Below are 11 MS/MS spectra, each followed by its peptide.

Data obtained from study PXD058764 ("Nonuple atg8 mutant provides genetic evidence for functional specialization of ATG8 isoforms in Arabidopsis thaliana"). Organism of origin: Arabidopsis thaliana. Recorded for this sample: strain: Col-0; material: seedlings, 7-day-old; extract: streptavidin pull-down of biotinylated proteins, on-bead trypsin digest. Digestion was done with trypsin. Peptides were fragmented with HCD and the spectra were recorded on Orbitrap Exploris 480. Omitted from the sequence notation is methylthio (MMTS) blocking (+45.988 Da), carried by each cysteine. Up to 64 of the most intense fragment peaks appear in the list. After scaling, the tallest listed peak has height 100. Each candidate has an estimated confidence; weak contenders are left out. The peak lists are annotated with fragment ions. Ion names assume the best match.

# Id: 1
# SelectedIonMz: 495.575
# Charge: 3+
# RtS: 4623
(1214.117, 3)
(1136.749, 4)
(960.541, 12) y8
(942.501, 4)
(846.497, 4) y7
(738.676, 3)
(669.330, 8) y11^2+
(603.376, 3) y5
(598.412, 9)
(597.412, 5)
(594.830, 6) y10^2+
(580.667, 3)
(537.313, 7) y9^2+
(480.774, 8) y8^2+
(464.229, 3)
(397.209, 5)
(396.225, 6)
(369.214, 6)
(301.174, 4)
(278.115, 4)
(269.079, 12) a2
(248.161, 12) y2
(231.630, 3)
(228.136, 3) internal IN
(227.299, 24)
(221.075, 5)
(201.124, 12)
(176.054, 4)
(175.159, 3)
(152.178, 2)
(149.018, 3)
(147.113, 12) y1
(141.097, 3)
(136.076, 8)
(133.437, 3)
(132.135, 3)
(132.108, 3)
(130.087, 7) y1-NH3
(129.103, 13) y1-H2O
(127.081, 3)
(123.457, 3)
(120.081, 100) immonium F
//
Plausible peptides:
- FCDINDKLELTK (prob. 99%)
Mods: only the fixed ones
Explained intensity: 60%
Order not fixed by the main ion series: D6-K7, L8-L10

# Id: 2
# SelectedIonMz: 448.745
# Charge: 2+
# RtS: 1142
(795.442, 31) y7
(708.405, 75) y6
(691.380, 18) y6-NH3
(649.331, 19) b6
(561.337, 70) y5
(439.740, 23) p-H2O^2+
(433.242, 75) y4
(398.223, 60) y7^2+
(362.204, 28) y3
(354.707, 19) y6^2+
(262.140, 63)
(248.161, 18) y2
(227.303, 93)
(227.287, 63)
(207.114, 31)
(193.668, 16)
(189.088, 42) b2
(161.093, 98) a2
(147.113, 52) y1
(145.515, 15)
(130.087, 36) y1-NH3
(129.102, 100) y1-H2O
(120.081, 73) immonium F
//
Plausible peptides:
- TSFKANTK (prob. 99%)
Mods: none
Explained intensity: 75%
Order not fixed by the main ion series: none

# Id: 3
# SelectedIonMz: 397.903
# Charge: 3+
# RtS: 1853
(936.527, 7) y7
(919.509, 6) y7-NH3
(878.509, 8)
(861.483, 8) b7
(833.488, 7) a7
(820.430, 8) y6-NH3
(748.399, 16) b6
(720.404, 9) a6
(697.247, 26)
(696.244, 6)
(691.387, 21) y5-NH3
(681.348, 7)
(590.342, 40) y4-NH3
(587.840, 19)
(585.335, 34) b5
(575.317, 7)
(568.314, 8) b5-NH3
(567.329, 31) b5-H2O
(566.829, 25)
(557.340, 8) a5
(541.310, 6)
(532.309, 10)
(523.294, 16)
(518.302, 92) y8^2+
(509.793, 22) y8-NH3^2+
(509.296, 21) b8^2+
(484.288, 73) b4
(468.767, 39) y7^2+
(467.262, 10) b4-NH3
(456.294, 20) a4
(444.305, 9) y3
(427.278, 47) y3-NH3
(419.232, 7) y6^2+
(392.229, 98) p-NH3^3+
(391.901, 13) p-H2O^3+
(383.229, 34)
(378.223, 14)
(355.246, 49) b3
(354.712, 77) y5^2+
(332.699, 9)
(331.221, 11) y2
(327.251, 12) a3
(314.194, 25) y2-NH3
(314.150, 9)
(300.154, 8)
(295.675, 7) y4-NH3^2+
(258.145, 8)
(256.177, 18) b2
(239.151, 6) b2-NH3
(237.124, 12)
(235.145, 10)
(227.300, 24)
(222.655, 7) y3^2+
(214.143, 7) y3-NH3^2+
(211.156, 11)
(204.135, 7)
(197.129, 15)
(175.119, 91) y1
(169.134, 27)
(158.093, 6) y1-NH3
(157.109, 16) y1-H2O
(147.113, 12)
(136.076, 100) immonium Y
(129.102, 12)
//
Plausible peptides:
- RVVETYIRR (prob. 99%)
Mods: none
Explained intensity: 76%
Order not fixed by the main ion series: none

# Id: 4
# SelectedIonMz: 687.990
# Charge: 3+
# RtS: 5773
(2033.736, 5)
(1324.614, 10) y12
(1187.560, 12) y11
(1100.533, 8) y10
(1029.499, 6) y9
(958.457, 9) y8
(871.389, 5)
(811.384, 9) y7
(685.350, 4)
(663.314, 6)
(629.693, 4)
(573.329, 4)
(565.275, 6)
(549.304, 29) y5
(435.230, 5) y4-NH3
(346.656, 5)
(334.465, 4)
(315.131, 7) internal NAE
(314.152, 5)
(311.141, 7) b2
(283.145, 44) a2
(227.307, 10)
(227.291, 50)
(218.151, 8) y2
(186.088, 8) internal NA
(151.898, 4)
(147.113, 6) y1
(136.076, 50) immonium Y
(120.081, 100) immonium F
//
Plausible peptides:
- FYNAEIHSAAFCLPSFAK (prob. 99%)
Mods: only the fixed ones
Explained intensity: 74%
Order not fixed by the main ion series: F1-Y2, N3-I6, C12-L13, P14-F16

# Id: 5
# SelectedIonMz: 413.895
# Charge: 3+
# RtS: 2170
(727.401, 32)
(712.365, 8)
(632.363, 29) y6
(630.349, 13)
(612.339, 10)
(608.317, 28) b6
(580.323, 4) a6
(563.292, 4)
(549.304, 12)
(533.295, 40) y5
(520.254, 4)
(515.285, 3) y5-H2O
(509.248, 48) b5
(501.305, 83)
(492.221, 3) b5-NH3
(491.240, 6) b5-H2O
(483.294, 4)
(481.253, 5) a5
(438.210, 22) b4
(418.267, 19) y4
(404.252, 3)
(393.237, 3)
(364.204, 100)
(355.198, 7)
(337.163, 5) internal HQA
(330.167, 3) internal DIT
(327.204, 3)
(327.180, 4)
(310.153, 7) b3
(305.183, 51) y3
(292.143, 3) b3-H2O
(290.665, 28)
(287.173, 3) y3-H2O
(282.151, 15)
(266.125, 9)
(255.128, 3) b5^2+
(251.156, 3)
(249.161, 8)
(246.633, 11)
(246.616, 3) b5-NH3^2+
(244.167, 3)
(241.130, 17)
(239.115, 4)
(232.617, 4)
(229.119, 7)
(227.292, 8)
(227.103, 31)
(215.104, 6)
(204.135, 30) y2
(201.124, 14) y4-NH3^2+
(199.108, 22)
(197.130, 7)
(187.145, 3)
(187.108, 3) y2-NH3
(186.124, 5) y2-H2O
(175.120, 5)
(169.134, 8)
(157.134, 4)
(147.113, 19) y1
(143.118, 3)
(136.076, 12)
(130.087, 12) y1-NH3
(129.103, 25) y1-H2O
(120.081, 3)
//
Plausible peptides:
- ATHQAVVDITGK (prob. 99%)
Mods: none
Explained intensity: 43%
Order not fixed by the main ion series: A1-H3

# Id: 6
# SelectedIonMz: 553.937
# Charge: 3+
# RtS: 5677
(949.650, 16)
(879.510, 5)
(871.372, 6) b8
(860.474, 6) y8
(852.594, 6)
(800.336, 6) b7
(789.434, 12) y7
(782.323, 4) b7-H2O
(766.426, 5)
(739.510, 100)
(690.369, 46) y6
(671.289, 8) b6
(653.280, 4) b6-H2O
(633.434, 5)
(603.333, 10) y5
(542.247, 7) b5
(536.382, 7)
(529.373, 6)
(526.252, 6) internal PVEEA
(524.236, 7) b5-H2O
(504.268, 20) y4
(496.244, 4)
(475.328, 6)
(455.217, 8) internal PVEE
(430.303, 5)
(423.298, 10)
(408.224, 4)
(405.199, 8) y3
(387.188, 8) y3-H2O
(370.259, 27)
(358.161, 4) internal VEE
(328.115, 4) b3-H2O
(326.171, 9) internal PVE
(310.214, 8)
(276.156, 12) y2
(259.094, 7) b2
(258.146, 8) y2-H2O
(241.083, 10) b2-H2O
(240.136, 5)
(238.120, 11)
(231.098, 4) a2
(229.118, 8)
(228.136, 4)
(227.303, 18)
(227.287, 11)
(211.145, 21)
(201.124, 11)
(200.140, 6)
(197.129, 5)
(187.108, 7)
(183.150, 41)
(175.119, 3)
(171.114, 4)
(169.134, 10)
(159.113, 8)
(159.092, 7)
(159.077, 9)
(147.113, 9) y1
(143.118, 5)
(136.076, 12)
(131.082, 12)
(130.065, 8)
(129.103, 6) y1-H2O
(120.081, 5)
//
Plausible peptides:
- EESPVEEAVSVVEEK (prob. 99%)
Mods: none
Explained intensity: 35%
Order not fixed by the main ion series: S3-V5

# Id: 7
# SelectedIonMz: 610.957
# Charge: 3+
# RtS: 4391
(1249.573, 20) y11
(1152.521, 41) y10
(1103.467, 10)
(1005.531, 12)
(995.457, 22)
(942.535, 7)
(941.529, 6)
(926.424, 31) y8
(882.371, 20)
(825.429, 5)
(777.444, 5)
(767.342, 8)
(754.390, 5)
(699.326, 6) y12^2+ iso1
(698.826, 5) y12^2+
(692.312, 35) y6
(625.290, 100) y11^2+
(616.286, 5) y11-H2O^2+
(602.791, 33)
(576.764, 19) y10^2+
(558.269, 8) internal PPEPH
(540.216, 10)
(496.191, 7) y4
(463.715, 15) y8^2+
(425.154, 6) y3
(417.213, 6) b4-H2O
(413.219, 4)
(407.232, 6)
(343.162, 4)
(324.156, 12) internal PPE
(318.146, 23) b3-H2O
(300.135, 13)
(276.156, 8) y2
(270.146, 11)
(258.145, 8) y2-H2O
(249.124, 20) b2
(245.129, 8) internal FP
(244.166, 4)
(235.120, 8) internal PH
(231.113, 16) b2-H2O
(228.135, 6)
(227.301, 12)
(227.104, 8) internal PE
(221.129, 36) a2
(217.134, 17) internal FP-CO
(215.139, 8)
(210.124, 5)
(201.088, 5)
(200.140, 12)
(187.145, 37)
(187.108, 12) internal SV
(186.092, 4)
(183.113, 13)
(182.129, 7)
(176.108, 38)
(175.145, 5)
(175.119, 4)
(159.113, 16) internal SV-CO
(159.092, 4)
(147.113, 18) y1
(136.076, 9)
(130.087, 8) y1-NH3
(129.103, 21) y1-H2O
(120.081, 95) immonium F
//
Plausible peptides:
- FTSVFPPEPHPVACEK (prob. 99%)
Mods: only the fixed ones
Explained intensity: 64%
Order not fixed by the main ion series: F1-T2, S3-V4, P7-E8, P9-H10, P11-V12

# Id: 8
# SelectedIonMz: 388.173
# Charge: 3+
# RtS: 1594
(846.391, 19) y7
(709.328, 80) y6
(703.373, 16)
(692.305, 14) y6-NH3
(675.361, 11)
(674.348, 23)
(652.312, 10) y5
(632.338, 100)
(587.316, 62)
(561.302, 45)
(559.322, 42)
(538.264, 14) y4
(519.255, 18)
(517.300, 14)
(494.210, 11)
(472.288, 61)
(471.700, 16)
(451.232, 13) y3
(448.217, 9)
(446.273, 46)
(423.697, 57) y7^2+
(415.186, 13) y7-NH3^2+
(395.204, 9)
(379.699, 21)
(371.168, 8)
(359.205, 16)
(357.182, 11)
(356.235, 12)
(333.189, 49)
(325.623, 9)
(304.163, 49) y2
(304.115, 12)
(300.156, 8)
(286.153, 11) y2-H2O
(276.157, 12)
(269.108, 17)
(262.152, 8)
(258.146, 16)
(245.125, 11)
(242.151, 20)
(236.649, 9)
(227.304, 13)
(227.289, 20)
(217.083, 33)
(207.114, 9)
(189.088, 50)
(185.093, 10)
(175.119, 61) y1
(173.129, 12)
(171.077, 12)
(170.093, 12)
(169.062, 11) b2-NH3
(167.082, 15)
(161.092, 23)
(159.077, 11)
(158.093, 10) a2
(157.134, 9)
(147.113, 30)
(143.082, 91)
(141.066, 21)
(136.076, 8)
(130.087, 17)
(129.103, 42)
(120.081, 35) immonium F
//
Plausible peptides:
- ANMHGNSFER (prob. 99%)
Mods: none
Explained intensity: 25%
Order not fixed by the main ion series: A1-M3

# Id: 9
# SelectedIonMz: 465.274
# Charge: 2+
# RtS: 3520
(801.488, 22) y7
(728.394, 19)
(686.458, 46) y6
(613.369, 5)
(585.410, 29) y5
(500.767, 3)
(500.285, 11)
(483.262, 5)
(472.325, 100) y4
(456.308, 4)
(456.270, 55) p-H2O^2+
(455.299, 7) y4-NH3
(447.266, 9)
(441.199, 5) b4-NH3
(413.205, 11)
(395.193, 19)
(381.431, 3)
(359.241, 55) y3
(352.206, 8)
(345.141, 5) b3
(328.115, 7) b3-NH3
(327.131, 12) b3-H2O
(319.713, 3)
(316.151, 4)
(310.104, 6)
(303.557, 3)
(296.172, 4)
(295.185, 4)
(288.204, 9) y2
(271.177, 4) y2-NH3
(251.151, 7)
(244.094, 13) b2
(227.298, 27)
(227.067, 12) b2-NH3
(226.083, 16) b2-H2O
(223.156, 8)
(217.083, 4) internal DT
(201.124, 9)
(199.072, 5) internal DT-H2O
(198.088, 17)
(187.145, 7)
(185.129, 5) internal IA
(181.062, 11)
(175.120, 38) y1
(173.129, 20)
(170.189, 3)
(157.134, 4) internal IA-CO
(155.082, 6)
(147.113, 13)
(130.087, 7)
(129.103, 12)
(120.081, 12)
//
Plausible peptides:
- QDTIIAIR (prob. 99%)
Mods: none
Explained intensity: 62%
Order not fixed by the main ion series: none

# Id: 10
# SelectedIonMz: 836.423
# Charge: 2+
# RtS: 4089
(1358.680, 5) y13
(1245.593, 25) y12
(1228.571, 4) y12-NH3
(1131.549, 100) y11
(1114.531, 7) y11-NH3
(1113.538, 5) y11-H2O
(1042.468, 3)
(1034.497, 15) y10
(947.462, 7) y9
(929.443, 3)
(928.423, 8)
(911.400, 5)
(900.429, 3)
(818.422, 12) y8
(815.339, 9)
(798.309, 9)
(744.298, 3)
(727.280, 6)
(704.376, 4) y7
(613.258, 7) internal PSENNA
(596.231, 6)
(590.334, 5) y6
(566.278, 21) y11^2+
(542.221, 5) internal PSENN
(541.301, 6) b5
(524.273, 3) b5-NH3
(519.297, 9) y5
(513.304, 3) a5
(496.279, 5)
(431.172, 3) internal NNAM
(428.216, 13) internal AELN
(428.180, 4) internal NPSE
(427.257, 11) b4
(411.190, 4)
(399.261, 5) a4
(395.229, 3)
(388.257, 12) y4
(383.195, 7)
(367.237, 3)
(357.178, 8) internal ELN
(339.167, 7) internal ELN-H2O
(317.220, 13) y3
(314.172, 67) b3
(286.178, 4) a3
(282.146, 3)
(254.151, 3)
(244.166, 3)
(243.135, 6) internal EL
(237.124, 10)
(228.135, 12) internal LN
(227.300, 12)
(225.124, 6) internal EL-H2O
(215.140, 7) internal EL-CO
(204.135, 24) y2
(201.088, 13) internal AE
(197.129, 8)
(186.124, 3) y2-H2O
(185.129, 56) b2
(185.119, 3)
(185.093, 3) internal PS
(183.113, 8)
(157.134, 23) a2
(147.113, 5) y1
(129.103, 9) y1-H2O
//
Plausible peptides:
- LAELNPSENNAMALGK (prob. 99%)
Mods: none
Explained intensity: 81%
Order not fixed by the main ion series: L1-A2

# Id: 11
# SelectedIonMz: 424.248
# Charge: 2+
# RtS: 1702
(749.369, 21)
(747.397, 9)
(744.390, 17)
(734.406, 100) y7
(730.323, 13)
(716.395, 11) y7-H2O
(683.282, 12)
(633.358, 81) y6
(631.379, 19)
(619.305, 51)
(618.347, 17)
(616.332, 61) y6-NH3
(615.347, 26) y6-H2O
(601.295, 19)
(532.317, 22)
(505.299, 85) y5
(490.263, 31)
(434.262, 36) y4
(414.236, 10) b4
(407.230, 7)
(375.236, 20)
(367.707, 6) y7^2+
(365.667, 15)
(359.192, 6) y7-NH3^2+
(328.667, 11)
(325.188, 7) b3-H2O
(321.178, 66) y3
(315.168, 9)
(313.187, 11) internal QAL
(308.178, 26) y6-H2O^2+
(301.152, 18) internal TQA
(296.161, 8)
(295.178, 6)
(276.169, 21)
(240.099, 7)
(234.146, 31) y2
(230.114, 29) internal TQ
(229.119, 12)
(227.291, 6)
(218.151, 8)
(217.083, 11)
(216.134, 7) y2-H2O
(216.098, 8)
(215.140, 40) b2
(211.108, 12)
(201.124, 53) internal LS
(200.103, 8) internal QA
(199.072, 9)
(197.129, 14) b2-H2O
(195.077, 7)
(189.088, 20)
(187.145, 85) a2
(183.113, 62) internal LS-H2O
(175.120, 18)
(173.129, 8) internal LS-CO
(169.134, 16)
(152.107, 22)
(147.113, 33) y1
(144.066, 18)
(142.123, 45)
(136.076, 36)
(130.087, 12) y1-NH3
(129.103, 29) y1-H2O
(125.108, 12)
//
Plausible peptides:
- LTQALSSK (prob. 99%)
Mods: none
Explained intensity: 62%
Order not fixed by the main ion series: none